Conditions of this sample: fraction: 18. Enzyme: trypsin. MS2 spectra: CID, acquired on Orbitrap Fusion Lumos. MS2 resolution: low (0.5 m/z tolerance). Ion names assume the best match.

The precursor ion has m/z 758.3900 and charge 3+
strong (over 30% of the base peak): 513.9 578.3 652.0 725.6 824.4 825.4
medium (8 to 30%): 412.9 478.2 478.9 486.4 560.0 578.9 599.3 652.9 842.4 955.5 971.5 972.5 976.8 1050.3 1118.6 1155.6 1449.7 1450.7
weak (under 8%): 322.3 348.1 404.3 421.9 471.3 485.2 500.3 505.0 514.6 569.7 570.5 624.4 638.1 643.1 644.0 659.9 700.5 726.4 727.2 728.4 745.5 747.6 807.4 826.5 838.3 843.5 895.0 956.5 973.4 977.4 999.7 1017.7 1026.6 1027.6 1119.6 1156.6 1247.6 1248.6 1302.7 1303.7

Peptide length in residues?
Length: 16 residues.

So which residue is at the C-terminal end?
Arginine, i.e. R.

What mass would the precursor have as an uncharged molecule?
Neutral mass = 3 × (m/z − 1.00728) = 2272.148 Da.

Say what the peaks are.
322.3 y2; 485.2 y3; 599.3 y4; 727.2 y5; 824.4 y6; 412.9 y6^2; 971.5 y7; 486.4 y7^2; 1118.6 y8; 560.0 y8^2; 1247.6 y9; 624.4 y9^2; 659.9 y10^2; 471.3 b2; 842.4 b5; 955.5 b6; 478.2 b6^2; 1026.6 b7; 513.9 b7^2; 1155.6 b8; 578.3 b8^2; 1302.7 b9; 652.0 b9^2; 1449.7 b10; 725.6 b10^2; 895.0 b13^2; 976.8 b14^2; 1050.3 b15^2; 807.4 y6-NH3; 825.4 y6 M+1; 843.5 b5 M+1; 956.5 b6 M+1; 1027.6 b7 M+1; 1119.6 y8 M+1; 1156.6 b8 M+1; 1303.7 b9 M+1; 1450.7 b10 M+1

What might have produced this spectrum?
(+229.16)-LQQENLAEFFPQNYFR (0.99)

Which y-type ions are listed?
y2, y3, y4, y5, y6, y7, y8, y9 and y10.

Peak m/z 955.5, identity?
That peak, m/z 955.5, is b6: the first 6 residues (LQQENL), charge 1+.

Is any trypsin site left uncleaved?
No missed sites.